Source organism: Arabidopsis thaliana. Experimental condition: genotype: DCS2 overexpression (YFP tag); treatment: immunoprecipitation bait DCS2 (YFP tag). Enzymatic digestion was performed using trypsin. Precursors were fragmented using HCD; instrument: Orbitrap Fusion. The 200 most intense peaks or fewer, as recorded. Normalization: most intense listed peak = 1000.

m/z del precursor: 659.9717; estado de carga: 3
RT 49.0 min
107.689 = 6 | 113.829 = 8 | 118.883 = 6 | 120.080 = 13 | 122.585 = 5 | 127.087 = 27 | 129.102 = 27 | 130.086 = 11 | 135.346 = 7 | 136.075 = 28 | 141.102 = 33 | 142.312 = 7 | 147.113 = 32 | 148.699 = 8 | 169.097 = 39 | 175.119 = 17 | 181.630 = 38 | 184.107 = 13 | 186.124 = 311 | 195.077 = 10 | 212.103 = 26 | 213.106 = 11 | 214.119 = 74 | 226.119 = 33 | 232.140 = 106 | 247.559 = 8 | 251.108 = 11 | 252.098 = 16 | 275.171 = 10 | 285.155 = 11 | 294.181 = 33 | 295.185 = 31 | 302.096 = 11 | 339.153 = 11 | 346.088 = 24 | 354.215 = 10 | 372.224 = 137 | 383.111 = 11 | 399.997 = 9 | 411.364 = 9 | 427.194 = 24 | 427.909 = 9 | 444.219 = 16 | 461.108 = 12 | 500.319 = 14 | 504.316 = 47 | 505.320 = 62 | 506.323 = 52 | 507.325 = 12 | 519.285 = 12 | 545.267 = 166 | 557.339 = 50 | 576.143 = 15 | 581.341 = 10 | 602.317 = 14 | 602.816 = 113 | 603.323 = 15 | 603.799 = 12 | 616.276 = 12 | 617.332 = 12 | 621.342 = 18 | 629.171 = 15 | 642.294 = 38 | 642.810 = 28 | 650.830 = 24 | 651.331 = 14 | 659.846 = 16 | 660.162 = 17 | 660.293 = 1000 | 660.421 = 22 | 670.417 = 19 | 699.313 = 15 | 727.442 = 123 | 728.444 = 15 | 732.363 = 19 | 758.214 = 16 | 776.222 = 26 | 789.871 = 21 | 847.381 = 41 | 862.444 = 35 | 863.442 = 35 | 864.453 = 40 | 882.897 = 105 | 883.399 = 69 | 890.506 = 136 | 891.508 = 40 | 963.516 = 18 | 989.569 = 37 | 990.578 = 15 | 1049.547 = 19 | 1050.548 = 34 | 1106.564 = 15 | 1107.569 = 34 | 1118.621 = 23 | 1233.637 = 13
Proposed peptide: NVADDDDDEVYGLGKPQK
Certainty: 0.99
Chemical formula: C83H128N22O34 | Mass error: -1.5 ppm | Share of listed intensity explained: 36% | Backbone bonds with an ion: 15 of 17 | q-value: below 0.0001 | Residues the ladder does not order: N1-V2
Explained peaks:
| m/z | ion |
|---|---|
| 147.11 | y1 |
| 275.17 | y2 |
| 372.22 | y3 |
| 500.32 | y4 |
| 557.34 | y5 |
| 670.42 | y6 |
| 727.44 | y7 |
| 890.51 | y8 |
| 989.57 | y9 |
| 1118.62 | y10 |
| 1233.64 | y11 |
| 617.33 | y11²⁺ |
| 732.36 | y13²⁺ |
| 789.87 | y14²⁺ |
| 847.38 | y15²⁺ |
| 882.90 | y16²⁺ |
| 214.12 | b2 |
| 285.16 | b3 |
| 129.10 | y1-H2O |
| 130.09 | y1-NH3 |
| 354.22 | y3-H2O |
| 186.12 | a2 |
| 226.12 | int. PQ |
| 302.10 | int. ADD |
| 346.09 | int. DDD |
| 136.08 | immonium Y |
| 728.44 | y7+i |
| 883.40 | y16²⁺+i |
| 891.51 | y8+i |
| 990.58 | y9+i |